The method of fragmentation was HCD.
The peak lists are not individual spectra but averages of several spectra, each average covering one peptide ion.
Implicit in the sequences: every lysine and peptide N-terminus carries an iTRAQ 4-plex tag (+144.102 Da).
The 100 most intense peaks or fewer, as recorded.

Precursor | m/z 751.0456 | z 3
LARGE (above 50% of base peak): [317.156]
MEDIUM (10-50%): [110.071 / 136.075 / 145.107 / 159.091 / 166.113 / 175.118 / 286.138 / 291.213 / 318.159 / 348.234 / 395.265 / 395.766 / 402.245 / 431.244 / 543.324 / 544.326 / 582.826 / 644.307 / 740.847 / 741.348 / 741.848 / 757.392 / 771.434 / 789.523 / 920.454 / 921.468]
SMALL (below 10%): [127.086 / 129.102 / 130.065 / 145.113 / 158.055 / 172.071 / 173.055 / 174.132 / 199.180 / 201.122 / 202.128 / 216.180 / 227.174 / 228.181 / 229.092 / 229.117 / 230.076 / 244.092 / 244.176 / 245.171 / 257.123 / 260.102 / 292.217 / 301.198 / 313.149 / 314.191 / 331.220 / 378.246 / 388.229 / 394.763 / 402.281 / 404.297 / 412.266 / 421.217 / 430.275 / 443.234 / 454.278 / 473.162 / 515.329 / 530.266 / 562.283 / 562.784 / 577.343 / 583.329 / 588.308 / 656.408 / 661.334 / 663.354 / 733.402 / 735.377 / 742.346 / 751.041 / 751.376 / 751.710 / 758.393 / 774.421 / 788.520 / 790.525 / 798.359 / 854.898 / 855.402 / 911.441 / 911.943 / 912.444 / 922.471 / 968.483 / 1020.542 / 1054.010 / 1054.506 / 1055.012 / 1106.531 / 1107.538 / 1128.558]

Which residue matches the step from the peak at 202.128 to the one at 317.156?
The spacing comes out at 115.028. That corresponds to aspartate (D), residue mass 115.027.

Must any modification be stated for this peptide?
Nope.

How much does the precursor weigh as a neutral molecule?
Evaluating 3 × (m/z − 1.00728) gives 2250.115 Da.

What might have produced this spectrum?
GDIIIDGGNEWYINSERR
Match confidence: firm

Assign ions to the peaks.
317.156 (b2), 740.847 (y12(2+)), 543.324 (b4), 175.118 (y1), 159.091 (imm. W), 145.107 (intact tag), 741.348 (y12(2+)+i), 136.075 (imm. Y), 644.307 (y5-NH3), 741.848 (y12(2+)+2i), 757.392 (y6-NH3), 920.454 (y7-NH3), 166.113 (y2(2+)), 402.245 (a3), 921.468 (y7-NH3+i), 318.159 (b2+i), 771.434 (b6), 286.138 (internal IDG), 544.326 (b4+i), 562.283 (y8(2+)), 656.408 (b5), 331.220 (y2), 199.180 (internal II-CO), 661.334 (y5), 855.402 (y14(2+)+i), 1106.531 (y8-NH3), 751.376 (precursor(3+)+i), 515.329 (a4), 911.441 (y15(2+)), 244.092 (internal NE), 229.092 (internal GGN), 229.117 (internal DI), 922.471 (y7-NH3+2i), 172.071 (internal GN), 443.234 (y3-NH3), 562.784 (y8(2+)+i), 751.041 (precursor(3+)), 911.943 (y15(2+)+i), 174.132 (a1), 742.346 (y12(2+)+3i), 854.898 (y14(2+)), 230.076 (internal DGG), 201.122 (internal DI-CO), 1128.558 (b10), 227.174 (internal II), 758.393 (y6-NH3+i), 202.128 (b1), 774.421 (y6), 912.444 (y15(2+)+2i), 314.191 (y2-NH3), 798.359 (y13(2+)), 751.710 (precursor(3+)+2i), 173.055 (internal DG), 1107.538 (y8-NH3+i), 530.266 (y4-NH3)

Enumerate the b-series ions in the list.
b1, b2, b4, b5, b6 and b10.

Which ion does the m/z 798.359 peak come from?
m/z 798.359 is due to y13(2+), that is, the last 13 residues (DGGNEWYINSERR), charge 2+.

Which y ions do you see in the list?
y1, y2, y5, y6, y8, y12, y13, y14 and y15.